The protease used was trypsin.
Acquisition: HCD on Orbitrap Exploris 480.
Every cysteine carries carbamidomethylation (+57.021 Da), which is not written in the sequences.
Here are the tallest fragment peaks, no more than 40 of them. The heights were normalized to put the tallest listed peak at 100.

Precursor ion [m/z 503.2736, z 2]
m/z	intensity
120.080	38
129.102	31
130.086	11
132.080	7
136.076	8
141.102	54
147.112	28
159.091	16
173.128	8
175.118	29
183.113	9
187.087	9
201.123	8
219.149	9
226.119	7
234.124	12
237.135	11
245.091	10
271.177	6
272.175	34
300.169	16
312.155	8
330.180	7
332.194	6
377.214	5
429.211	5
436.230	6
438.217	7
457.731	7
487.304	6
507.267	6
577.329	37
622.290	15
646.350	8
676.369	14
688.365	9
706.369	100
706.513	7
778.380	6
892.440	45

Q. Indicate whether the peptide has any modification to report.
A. The answer is no.

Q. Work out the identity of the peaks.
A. y1 = 175.12, y3 = 377.21, y5 = 577.33, y6 = 706.37, y7 = 892.44, b2 = 300.17, b3 = 429.21, y6-H2O = 688.37, y7-NH3²⁺ = 438.22, a2 = 272.18, internal SI-CO = 173.13, internal SI-H2O = 183.11, internal SI = 201.12, imm. W = 159.09

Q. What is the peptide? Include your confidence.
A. IWESITTR
How sure: 99%